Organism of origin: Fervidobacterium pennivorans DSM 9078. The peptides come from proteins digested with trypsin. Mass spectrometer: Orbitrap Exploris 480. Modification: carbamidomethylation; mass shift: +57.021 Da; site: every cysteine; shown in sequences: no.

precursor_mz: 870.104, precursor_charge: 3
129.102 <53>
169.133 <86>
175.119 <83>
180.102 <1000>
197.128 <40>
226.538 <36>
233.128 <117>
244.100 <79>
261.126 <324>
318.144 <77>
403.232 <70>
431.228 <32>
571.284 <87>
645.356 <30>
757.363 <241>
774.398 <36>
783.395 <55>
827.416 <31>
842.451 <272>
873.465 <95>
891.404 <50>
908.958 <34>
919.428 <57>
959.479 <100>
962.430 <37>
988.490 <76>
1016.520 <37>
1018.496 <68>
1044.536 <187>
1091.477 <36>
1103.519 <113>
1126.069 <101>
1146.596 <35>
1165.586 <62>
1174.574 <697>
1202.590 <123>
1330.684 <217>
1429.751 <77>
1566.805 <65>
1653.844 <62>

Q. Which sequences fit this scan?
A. IM[Oxidation]PYGITYSHVKVDDVEEIVER 99%

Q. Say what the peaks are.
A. 175.119 (y1), 403.232 (y3), 645.356 (y5), 774.398 (y6), 873.465 (y7), 988.490 (y8), 1103.519 (y9), 1202.590 (y10), 1330.684 (y11), 1429.751 (y12), 1566.805 (y13), 1653.844 (y14), 827.416 (y14^2), 908.958 (y15^2), 959.479 (y16^2), 1044.536 (y18^2), 1126.069 (y19^2), 783.395 (y20^3), 261.126 (b2), 757.363 (y6-17), 1165.586 (y20-18^2), 197.128 (b2-64), 233.128 (a2), 318.144 (internal-PYG), 431.228 (internal-PYGI)